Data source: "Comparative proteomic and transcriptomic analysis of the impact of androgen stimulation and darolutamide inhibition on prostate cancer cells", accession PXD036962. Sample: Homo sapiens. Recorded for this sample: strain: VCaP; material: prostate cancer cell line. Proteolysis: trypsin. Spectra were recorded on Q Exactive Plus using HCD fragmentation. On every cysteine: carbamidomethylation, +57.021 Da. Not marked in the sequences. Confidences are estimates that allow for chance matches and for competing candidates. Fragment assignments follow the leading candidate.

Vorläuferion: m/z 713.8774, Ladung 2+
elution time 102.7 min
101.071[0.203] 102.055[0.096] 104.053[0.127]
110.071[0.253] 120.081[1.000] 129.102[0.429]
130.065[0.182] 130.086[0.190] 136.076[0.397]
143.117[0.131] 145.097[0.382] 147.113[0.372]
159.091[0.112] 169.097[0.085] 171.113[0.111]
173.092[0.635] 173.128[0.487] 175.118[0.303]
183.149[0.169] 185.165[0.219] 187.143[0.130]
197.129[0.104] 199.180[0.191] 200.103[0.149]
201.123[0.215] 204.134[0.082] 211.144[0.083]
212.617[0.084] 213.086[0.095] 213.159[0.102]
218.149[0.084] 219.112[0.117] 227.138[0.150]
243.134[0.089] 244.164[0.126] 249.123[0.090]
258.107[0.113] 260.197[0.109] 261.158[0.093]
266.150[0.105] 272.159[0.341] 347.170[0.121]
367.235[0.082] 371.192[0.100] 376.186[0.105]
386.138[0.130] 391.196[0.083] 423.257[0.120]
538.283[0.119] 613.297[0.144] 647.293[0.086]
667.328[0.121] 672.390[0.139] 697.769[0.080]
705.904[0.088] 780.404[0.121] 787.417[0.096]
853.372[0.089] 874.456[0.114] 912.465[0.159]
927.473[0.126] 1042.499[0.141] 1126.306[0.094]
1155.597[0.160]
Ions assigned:
147.113: y(1)
260.197: y(2)
423.257: y(3)
538.283: y(4)
667.328: y(5)
780.404: y(6)
927.473: y(7)
1042.499: y(8)
1155.597: y(9)
173.092: b(2)
272.159: b(3)
129.102: y(1)-H2O
130.086: y(1)-NH3
367.235: b(4)-H2O
145.097: a(2)
244.164: a(3)
143.117: AV-CO internal
171.113: AV internal
185.165: VL-CO internal
213.159: VL internal
243.134: IE internal
261.158: FI internal
376.186: LDF internal
102.055: immonium E
120.081: immonium F
136.076: immonium Y
Peptide matches: {"TAVLDFIEDYLK": 0.99}
Calculated mass: 1425.7391 Da | Intensity explained: 53% | Backbone bonds with an ion: 10 of 11 | From protein: Syntaxin-18 (STX18, Q9P2W9) | Position in protein: 132-143 | Organism: Homo sapiens